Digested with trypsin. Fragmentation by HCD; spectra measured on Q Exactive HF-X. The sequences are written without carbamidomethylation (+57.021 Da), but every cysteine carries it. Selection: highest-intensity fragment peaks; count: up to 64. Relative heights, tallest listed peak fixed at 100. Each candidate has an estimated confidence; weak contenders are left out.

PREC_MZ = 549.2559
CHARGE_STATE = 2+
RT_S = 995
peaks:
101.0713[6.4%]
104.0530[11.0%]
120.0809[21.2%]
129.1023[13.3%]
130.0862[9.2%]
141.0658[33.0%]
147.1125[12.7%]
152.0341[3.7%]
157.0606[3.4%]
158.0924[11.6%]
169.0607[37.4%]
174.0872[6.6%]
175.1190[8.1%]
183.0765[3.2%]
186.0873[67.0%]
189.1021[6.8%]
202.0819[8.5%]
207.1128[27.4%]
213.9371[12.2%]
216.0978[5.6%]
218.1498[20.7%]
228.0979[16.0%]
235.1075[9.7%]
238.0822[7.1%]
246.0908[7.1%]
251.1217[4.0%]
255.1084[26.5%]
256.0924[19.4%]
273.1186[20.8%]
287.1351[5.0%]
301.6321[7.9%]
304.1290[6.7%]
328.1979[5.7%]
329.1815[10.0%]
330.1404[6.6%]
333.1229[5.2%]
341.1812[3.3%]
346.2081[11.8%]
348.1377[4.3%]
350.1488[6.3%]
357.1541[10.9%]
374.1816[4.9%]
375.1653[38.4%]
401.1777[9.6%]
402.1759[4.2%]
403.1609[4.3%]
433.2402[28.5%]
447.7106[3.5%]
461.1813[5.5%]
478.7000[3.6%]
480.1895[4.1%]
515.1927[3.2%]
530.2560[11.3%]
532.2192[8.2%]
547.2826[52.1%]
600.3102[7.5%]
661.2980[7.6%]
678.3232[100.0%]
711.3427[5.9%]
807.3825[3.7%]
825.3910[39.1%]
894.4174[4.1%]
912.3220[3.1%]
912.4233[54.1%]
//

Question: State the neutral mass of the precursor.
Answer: Taking the proton mass 1.00728 off the m/z and then multiplying by 2 gives 1096.497 Da.

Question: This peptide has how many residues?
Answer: Residue count: 10.

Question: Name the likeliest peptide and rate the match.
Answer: ANSFMNSQAK (confidence 99%)

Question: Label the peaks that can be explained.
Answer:
m/z 101.07: imm Q
m/z 104.05: imm M
m/z 120.08: imm F
m/z 129.10: y1-H2O+
m/z 130.09: y1-NH3+
m/z 147.11: y1+
m/z 158.09: a2+
m/z 169.06: b2-NH3+
m/z 174.09: internal NS-CO
m/z 186.09: b2+
m/z 202.08: internal NS
m/z 207.11: internal SF-CO
m/z 216.10: internal SQ
m/z 218.15: y2+
m/z 235.11: internal SF
m/z 246.09: internal MN
m/z 255.11: b3-H2O+
m/z 256.09: b3-NH3+
m/z 273.12: b3+
m/z 287.14: internal SQA
m/z 328.20: y3-H2O+
m/z 329.18: y3-NH3+
m/z 330.14: internal NSQ
m/z 333.12: internal MNS
m/z 346.21: y3+
m/z 401.18: internal NSQA
m/z 402.18: b4-H2O+
m/z 403.16: b4-NH3+
m/z 433.24: y4+
m/z 447.71: y8-H2O++
m/z 461.18: internal MNSQ
m/z 480.19: internal NSFM
m/z 530.26: y5-NH3+
m/z 547.28: y5+
m/z 661.30: y6-NH3+
m/z 678.32: y6+
m/z 807.38: y7-H2O+
m/z 825.39: y7+
m/z 894.42: y8-H2O+
m/z 912.42: y8+